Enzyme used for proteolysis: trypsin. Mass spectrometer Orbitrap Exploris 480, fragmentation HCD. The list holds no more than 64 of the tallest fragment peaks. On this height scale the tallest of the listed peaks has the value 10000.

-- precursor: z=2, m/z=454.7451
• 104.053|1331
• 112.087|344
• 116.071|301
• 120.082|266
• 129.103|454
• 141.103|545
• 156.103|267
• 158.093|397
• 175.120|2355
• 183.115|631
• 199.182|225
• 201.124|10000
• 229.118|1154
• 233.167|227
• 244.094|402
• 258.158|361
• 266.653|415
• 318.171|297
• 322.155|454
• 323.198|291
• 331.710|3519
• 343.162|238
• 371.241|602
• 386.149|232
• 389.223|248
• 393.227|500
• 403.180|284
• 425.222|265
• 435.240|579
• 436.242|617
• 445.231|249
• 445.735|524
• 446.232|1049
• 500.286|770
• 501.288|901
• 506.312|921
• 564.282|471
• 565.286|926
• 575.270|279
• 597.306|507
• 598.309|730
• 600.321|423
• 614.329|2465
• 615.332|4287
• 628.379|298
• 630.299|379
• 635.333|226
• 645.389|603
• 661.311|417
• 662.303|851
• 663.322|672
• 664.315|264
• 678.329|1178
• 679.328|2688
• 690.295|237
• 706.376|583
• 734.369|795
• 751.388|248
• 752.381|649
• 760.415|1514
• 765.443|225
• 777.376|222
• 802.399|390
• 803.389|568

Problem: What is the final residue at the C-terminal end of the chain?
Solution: R, arginine.

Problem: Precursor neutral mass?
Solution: A neutral mass of 907.476 Da follows from (m/z − 1.00728) × 2.

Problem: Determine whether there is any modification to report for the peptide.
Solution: Modifications to report: none.

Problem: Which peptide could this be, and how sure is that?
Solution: MDRLFAR
How sure: 99%

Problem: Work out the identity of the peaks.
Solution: immonium M 104.05, immonium R-NH3 112.09, immonium F 120.08, y1-NH3 158.09, y1 175.12, y5-NH3²⁺ 323.20, y5²⁺ 331.71, b3-NH3 386.15, y6²⁺ 389.22, y3 393.23, b3 403.18, precursor-H2O²⁺ 445.74, precursor-NH3²⁺ 446.23, y4 506.31, y5-NH3 645.39, a6 706.38, b6 734.37, y6-NH3 760.42

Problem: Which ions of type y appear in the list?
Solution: y1, y3, y4, y5 and y6.

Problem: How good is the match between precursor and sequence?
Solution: The theoretical value, m/z 454.7422, yields a relative error of +6.4 ppm.

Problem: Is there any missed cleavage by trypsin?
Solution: 1: after R3.

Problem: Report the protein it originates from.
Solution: Aminodeoxyfutalosine synthase (mqnE, A0A8S0WGB4), residues 1 to 7.